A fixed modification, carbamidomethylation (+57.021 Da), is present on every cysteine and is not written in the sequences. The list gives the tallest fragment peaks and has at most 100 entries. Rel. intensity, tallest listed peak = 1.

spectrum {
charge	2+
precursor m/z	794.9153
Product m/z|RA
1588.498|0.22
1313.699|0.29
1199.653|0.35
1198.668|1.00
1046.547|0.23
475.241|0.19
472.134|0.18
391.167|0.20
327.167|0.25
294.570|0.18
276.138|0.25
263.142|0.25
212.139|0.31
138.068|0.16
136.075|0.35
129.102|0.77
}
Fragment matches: 129.102 y1-H2O, 212.139 b2-CH4SO, 276.138 b2, 327.167 b3-CH4SO, 391.167 b3, 1198.668 y10, 1313.699 y11
Putative peptide: M(ox)KDPTQILEELQK, probability 0.60

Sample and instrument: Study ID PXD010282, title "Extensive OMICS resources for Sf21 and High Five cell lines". Species in the dataset: Spodoptera frugiperda and Trichoplusia ni. Sample details: strain: High Five; material: cells; extract: tryptic peptides, high pH reversed-phase prefractionated; method: MaxQuant Andromeda peak list, HCD FTMS. The sample was digested using trypsin. Fragment peaks have been charge-reduced to 1+ wherever their charge could be determined.